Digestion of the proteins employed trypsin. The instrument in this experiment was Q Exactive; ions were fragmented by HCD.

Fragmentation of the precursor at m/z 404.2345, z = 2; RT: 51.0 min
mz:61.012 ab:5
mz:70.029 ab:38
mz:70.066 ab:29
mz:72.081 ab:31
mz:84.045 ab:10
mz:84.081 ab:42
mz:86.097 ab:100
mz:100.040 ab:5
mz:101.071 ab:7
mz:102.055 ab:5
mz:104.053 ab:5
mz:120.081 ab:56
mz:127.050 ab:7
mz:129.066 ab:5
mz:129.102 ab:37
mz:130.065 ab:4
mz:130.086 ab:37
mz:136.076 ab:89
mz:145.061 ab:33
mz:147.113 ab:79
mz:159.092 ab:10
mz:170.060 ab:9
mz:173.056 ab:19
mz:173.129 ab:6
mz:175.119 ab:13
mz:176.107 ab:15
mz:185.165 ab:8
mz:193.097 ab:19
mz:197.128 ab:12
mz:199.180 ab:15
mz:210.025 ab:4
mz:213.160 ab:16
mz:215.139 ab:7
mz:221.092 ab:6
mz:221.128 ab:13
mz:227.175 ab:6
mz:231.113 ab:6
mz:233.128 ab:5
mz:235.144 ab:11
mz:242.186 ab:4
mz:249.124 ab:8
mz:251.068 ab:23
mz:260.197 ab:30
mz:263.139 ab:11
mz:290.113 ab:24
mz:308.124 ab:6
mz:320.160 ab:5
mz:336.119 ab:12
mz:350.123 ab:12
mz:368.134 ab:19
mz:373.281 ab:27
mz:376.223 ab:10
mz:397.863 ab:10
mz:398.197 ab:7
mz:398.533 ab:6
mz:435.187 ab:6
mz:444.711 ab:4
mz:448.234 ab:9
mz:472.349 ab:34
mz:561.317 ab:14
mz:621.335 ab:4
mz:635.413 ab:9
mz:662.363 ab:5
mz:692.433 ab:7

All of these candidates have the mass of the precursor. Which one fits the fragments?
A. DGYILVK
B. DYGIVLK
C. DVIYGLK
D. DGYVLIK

It's D: DGYVLIK. The matched b and y ions number 6 for A, 5 for B, 3 for C and 9 for D.

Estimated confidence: 99%
Fragment matches:
72.081 V immonium
84.081 K-NH3 immonium
86.097 L/I immonium
129.102 y1-H2O+
130.086 y1-NH3+
136.076 Y immonium
145.061 a2+
147.113 y1+
173.056 b2+
185.165 internal-VL-CO
193.097 internal-GY-CO
199.180 internal-LI-CO
213.160 internal-VL
221.092 internal-GY
227.175 internal-LI
235.144 internal-YV-CO
242.186 y2-H2O+
260.197 y2+
263.139 internal-YV
308.124 a3+
320.160 internal-GYV
336.119 b3+
373.281 y3+
376.223 internal-YVL
435.187 b4+
472.349 y4+
635.413 y5+
692.433 y6+